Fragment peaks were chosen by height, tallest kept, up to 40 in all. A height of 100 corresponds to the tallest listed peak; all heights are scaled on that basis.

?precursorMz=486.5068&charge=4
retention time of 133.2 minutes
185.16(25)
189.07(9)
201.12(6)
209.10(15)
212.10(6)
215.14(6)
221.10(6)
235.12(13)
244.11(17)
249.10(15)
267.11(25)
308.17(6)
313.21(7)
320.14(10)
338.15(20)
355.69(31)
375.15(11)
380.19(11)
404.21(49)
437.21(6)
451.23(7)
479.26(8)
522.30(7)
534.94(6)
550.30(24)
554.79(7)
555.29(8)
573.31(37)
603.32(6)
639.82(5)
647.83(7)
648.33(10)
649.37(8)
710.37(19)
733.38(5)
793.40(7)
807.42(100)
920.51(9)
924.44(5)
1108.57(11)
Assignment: VIEHAVWGMLPHNNLGR (prob. 99%)
Error: -0.8 ppm
Explained intensity: 89%
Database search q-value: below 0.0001
Source protein: Large ribosomal subunit protein uL13 (rplM, Q8KBK4)
Protein positions: 106-122
Species: Chlorobaculum tepidum
Stretches of unproven order: V1-H4, G8-M9, N13-R17
Assigned peaks: 185.16 (a2); 189.07 (int GM); 209.10 (int HA); 235.12 (int PH); 244.11 (int WG); 249.10 (int EH-H2O); 267.11 (int EH); 308.17 (int HAV); 320.14 (int EHA-H2O); 338.15 (int EHA); 355.69 (y6²⁺); 375.15 (int WGM); 380.19 (int IEH); 404.21 (y7²⁺); 437.21 (int EHAV); 451.23 (int IEHA); 479.26 (b4); 522.30 (a5); 550.30 (b5); 554.79 (y10²⁺); 555.29 (y10²⁺+i); 573.31 (y5); 647.83 (y11²⁺); 648.33 (y11²⁺+i); 649.37 (b6); 710.37 (y6); 807.42 (y7); 920.51 (y8); 1108.57 (y10)

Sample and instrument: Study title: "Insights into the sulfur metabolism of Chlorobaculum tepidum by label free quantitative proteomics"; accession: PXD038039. Derived from Chlorobaculum tepidum TLS. The sample was digested using trypsin. MS/MS fragmentation: HCD.